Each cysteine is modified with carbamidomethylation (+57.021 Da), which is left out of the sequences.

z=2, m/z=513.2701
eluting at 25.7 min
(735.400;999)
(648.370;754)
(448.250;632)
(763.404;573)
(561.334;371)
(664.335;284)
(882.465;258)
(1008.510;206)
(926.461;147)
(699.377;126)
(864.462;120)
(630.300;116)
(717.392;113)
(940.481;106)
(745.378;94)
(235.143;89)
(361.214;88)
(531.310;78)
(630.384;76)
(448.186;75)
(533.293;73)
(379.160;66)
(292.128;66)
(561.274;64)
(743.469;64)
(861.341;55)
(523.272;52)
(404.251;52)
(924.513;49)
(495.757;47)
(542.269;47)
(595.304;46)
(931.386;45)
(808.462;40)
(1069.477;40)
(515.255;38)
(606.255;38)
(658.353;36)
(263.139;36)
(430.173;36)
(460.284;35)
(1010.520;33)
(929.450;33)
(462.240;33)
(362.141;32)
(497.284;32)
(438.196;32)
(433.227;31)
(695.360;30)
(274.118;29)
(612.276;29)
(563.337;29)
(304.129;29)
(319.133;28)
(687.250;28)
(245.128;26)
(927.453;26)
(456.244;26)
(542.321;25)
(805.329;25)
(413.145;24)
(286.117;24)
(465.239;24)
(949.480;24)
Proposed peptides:
1. VYVMETVGK [0.99]
Formula: C46H76N10O14S
Monoisotopic mass: 1024.5263 Da
Explained intensity: 18%
Order not shown by the fragments: T6-K9
Peak identities:
(735.400;999) ?
(648.370;754) ?
(448.250;632) ?
(763.404;573) y7
(561.334;371) ?
(664.335;284) y6
(882.465;258) ?
(1008.510;206) ?
(926.461;147) y8
(699.377;126) ?
(864.462;120) ?
(630.300;116) ?
(717.392;113) ?
(940.481;106) ?
(745.378;94) ?
(235.143;89) a2
(361.214;88) ?
(531.310;78) ?
(630.384;76) ?
(448.186;75) ?
(533.293;73) y5
(379.160;66) ?
(292.128;66) ?
(561.274;64) ?
(743.469;64) ?
(861.341;55) ?
(523.272;52) ?
(404.251;52) y4
(924.513;49) ?
(495.757;47) ?
(542.269;47) ?
(595.304;46) ?
(931.386;45) ?
(808.462;40) ?
(1069.477;40) ?
(515.255;38) ?
(606.255;38) ?
(658.353;36) ?
(263.139;36) b2
(430.173;36) ?
(460.284;35) ?
(1010.520;33) ?
(929.450;33) ?
(462.240;33) ?
(362.141;32) ?
(497.284;32) ?
(438.196;32) ?
(433.227;31) ?
(695.360;30) ?
(274.118;29) ?
(612.276;29) ?
(563.337;29) ?
(304.129;29) ?
(319.133;28) ?
(687.250;28) ?
(245.128;26) b2-H2O
(927.453;26) ?
(456.244;26) ?
(542.321;25) ?
(805.329;25) ?
(413.145;24) ?
(286.117;24) ?
(465.239;24) ?
(949.480;24) ?
Likely co-fragmented peptide: SGFSSISVSR, charge 2, m/z 513.77; its peaks: b3 292.128, b4 379.160, y4 448.250, y5 561.334, y6 648.370, y7 735.400, y8 882.465

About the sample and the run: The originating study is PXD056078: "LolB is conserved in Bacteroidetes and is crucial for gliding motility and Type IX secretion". Biological source: Flavobacterium johnsoniae. Protein cleavage by trypsin. Source instrument: timsTOF Pro.